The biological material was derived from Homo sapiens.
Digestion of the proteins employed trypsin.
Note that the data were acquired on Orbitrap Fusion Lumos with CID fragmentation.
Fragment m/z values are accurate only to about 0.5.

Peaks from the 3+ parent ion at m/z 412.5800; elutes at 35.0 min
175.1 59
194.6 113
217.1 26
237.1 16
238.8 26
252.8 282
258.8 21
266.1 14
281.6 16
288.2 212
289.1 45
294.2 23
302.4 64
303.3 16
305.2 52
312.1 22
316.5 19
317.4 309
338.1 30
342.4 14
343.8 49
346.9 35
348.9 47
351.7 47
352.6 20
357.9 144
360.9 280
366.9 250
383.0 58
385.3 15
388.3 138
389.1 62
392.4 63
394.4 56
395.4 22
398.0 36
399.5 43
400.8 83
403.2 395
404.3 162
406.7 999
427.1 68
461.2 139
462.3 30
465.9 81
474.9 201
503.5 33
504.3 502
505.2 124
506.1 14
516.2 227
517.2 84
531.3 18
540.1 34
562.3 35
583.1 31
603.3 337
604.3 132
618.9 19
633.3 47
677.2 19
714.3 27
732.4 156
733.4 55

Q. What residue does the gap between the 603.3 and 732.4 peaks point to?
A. The gap equals 129.1 and corresponds to glutamate (E), which has a residue mass of 129.0.

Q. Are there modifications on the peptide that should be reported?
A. Yes. Modification list: a TMTpro tag on K2.

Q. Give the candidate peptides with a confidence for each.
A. AK[+304.2071]ESLDLR
Estimated confidence: 99%
Other possibilities: none in contention

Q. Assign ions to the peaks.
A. {"175.1": "y1+", "252.8": "b2++", "258.8": "y4++", "288.2": "y2+", "317.4": "b3++", "357.9": "y6-H2O++", "360.9": "b4++", "366.9": "y6++", "403.2": "y3+", "406.7": "precursor-H2O+++", "465.9": "b6-H2O++", "474.9": "b6++", "504.3": "b2+", "505.2": "b2+ iso1", "516.2": "y4+", "517.2": "y4+ iso1", "603.3": "y5+", "604.3": "y5+ iso1", "633.3": "b3+", "732.4": "y6+", "733.4": "y6+ iso1"}

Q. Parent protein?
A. Troponin I, cardiac muscle (TNNI3, P19429), residues 163 to 170.

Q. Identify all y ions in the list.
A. y1, y2, y3, y4, y5 and y6.

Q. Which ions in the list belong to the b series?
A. b2, b3, b4 and b6.